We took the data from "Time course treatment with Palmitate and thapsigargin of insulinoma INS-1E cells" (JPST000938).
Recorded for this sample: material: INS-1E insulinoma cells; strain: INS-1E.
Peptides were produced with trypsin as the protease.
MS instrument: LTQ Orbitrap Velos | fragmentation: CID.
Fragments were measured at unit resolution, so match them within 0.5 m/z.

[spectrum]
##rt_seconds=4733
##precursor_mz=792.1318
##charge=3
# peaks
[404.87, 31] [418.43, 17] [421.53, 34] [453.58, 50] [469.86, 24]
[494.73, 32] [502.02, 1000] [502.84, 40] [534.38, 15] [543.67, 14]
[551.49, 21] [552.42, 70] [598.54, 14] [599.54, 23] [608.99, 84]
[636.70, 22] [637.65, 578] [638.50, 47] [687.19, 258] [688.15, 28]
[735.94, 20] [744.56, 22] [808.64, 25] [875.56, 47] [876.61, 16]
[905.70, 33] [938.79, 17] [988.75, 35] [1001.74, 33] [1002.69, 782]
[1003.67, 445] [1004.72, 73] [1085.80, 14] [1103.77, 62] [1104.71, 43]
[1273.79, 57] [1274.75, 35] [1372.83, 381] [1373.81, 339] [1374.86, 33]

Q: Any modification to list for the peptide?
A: Yes, record an iTRAQ 8-plex tag on the N-terminus, oxidation on M16 and an iTRAQ 8-plex tag on K17.

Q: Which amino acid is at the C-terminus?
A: Lysine, K.

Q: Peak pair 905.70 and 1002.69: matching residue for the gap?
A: Taking the difference yields 96.99, in agreement with proline (P), residue mass 97.05.

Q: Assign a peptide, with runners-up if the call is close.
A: [+304.2054]-LGSIAEIDLGVPPPIM[+15.9949]K[+304.2054] 0.99

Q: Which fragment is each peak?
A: [(598.54, "y2 +M[+15.9949]K[+304.2054]"), (808.64, "y4 +PI"), (404.87, "y4²⁺"), (905.70, "y5 +P"), (453.58, "y5²⁺"), (1002.69, "y6 +P"), (502.02, "y6²⁺"), (551.49, "y7²⁺ +V"), (636.70, "y9²⁺ +LG"), (418.43, "b1 +[+304.2054]-L"), (875.56, "b6"), (988.75, "b7 +I"), (1103.77, "b8 +D"), (552.42, "b8²⁺"), (608.99, "b9²⁺ +L"), (1273.79, "b10 +G"), (637.65, "b10²⁺"), (1372.83, "b11 +V"), (687.19, "b11²⁺"), (876.61, "b6 13C"), (1003.67, "y6 13C"), (1104.71, "b8 13C"), (1274.75, "b10 13C"), (1373.81, "b11 13C")]

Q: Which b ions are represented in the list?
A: b1, b6, b7, b8, b9, b10 and b11.

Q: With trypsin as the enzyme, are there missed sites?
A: No missed cleavages.